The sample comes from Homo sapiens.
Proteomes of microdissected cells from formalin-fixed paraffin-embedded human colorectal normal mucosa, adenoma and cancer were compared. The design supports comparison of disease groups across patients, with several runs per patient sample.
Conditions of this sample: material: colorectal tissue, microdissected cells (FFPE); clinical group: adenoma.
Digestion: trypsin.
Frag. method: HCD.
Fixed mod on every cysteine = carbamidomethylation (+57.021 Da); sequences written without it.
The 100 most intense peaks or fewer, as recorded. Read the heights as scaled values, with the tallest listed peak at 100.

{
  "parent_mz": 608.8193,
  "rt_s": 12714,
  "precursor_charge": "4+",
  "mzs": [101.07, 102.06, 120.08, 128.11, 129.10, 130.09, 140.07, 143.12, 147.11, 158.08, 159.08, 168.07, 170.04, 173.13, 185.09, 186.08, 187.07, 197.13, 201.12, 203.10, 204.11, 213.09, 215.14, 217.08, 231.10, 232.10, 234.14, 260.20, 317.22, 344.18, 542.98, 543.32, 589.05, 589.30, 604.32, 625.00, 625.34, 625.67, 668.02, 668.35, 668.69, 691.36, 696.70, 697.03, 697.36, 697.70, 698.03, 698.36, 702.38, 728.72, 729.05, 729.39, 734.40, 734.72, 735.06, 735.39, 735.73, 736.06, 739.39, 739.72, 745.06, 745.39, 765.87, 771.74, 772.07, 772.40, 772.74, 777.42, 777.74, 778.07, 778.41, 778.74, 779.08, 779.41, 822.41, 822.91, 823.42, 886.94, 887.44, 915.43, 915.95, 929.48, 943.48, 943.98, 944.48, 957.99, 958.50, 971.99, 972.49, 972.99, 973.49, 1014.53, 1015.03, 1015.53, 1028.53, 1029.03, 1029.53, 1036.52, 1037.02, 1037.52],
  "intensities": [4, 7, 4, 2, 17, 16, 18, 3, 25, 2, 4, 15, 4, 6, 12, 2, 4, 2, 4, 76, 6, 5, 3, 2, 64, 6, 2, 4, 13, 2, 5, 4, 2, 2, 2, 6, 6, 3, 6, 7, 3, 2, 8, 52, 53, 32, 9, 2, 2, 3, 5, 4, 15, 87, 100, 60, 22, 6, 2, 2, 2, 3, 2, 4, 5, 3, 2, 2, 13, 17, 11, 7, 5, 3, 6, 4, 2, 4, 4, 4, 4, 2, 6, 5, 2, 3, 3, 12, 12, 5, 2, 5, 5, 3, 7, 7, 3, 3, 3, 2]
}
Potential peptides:
* TEISEMN[Deamidated]RNISRLQAEIEGLK (leaning)
* TEISEMNRN[Deamidated]ISRLQAEIEGLK (doubtful)
* TEISEMNRNISRLQAEIEGLK picked at isotope +1 (doubtful)
Species: Homo sapiens
Observed mass: 2431.248 Da
Fragment matches under the best match:
101.07: Imm-Q
102.06: Imm-E
129.10: y1-H2O
130.09: y1-NH3
147.11: y1
159.08: EG-CO internal
173.13: IS-CO internal
187.07: EG internal
201.12: IS internal
203.10: a2
204.11: a2 13C
213.09: b2-H2O
217.08: SE internal
231.10: b2
232.10: b2 13C
260.20: y2
317.22: y3
344.18: b3
542.98: y14^3
543.32: y14^3 13C
604.32: precursor-H2O^4
625.00: y16^3
625.34: y16^3 13C
625.67: y16^3 13C2
668.02: y17^3
668.35: y17^3 13C
668.69: y17^3 13C2
697.03: y18^3
697.36: y18^3 13C
697.70: y18^3 13C2
698.03: y18^3 13C3
734.72: y19^3
735.06: y19^3 13C
735.39: y19^3 13C2
735.73: y19^3 13C3
777.74: y20^3
778.07: y20^3 13C
778.41: y20^3 13C2
778.74: y20^3 13C3